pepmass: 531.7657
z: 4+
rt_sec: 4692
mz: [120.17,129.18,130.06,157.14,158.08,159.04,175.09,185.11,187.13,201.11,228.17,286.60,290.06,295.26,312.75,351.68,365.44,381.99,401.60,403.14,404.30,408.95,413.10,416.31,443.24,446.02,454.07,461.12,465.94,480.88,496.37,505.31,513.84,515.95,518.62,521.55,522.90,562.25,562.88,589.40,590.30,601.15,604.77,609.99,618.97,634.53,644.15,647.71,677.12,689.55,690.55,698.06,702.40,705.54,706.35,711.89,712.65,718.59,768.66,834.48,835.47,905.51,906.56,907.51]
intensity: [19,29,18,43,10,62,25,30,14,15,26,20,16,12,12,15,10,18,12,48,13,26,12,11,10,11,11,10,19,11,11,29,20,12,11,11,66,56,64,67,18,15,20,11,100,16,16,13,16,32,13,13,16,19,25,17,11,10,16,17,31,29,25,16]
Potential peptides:
1. EREWEAAHNIWIWIDR [0.99]
Modifications: none | Calculated mass: 2123.0337 Da | Mass error: -0.0 ppm | Intensity explained: 37% | Backbone bonds with an ion: 9 of 15 | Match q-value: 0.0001 | Observed mass: 2123.034 Da | Order taken from the database: E1-E5, A6-H8
What each peak is: y1-H2O (157.14); W immonium (159.04); y1 (175.09); y2 (290.06); y3 (403.14); y3 M+1 (404.30); b8^2+ (505.31); b9^2+ (562.25); y4 (589.40); y4 M+1 (590.30); b10^2+ (618.97); y11^2+ (698.06); y5 (702.40); b11^2+ (711.89); b12^2+ (768.66)

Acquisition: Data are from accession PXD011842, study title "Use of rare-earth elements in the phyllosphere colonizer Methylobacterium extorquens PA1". This one is from Methylorubrum extorquens PA1. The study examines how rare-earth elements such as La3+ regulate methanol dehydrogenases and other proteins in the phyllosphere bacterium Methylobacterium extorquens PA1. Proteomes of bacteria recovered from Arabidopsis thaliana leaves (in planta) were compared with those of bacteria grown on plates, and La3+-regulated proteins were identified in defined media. The enzyme used for digestion was trypsin. Note that the data were acquired on Orbitrap Fusion with HCD fragmentation. Fragment masses are of low resolution, good to about 0.5 m/z.